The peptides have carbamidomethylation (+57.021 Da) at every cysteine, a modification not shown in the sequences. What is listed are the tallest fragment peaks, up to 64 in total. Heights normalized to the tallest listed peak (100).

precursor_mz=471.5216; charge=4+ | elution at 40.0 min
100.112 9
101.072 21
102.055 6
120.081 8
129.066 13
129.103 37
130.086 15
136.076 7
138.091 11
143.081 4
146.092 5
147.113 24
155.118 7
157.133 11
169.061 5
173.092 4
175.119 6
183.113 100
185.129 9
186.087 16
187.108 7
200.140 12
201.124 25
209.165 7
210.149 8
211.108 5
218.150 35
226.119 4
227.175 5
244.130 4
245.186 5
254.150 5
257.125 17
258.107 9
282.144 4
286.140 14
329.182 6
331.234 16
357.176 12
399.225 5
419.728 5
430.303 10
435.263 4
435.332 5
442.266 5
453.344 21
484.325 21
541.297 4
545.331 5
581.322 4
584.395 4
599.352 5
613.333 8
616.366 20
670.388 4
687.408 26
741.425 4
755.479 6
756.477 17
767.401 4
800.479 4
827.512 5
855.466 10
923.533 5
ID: EVAGQLKDKNIAADVIAK 0.99
Mods: none
Chemical formula: C82H143N23O27
Precursor error: +2.6 ppm
Intensity explained: 45%
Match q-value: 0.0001
Measured neutral mass: 1882.057 Da
Assignments:
100.112 9 n/a
101.072 21 imm. Q
102.055 6 a1
120.081 8 n/a
129.066 13 n/a
129.103 37 y1-H2O
130.086 15 y1-NH3
136.076 7 n/a
138.091 11 n/a
143.081 4 n/a
146.092 5 n/a
147.113 24 y1
155.118 7 n/a
157.133 11 n/a
169.061 5 n/a
173.092 4 n/a
175.119 6 n/a
183.113 100 n/a
185.129 9 n/a
186.087 16 n/a
187.108 7 n/a
200.140 12 y2-H2O
201.124 25 a2
209.165 7 n/a
210.149 8 n/a
211.108 5 b2-H2O
218.150 35 y2
226.119 4 n/a
227.175 5 n/a
244.130 4 n/a
245.186 5 n/a
254.150 5 n/a
257.125 17 int(AGQ)
258.107 9 int(AAD)
282.144 4 b3-H2O
286.140 14 int(ADV)
329.182 6 a4
331.234 16 y3
357.176 12 b4
399.225 5 int(ADVI)
419.728 5 n/a
430.303 10 y4
435.263 4 n/a
435.332 5 n/a
442.266 5 n/a
453.344 21 n/a
484.325 21 n/a
541.297 4 n/a
545.331 5 y5
581.322 4 n/a
584.395 4 n/a
599.352 5 n/a
613.333 8 n/a
616.366 20 y6
670.388 4 n/a
687.408 26 y7
741.425 4 n/a
755.479 6 n/a
756.477 17 n/a
767.401 4 n/a
800.479 4 n/a
827.512 5 n/a
855.466 10 n/a
923.533 5 n/a

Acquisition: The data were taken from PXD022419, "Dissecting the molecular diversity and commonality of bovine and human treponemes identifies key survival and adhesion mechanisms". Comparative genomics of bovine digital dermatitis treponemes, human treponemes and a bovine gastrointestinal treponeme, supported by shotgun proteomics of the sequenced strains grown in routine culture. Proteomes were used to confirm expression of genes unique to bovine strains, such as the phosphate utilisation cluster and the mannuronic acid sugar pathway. Sample conditions: material: cell pellet. Proteins were cut into peptides with trypsin. What were the spectra measured on? Q Exactive.